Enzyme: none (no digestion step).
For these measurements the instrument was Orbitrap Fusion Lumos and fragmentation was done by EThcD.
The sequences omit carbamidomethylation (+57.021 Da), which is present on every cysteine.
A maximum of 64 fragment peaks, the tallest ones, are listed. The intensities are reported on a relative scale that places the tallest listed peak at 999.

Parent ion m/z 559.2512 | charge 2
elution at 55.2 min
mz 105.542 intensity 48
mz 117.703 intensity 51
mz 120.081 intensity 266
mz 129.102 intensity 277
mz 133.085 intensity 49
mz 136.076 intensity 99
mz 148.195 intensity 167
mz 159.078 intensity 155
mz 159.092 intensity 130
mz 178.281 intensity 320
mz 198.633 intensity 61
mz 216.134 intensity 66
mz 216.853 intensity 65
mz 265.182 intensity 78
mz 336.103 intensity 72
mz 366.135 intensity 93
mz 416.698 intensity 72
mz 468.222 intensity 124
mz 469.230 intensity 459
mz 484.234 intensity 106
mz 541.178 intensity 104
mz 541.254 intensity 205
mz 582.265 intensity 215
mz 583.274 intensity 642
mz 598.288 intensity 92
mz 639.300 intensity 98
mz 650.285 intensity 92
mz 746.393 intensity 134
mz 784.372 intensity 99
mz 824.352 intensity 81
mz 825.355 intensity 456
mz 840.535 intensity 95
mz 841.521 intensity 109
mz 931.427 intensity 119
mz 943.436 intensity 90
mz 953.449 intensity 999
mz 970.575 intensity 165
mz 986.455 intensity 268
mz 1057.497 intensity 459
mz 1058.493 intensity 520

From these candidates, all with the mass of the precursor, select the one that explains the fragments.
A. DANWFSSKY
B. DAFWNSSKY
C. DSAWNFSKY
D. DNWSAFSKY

B
Matching the b, y, c and z ions to the spectrum gives 6 for A, 9 for B, 3 for C and 3 for D.

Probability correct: 99%
Fragment ions: c8 = 953.45, z5+H = 583.27, z4+H = 469.23, c7 = 825.36, z8 = 986.46, immonium F = 120.08, z5 = 582.27, a2 = 159.08, immonium W = 159.09, z4 = 468.22, y7 = 931.43, y4 = 484.23, y6 = 784.37, immonium Y = 136.08, y5 = 598.29, c5-H = 650.29, c7-H = 824.35, int SK = 216.13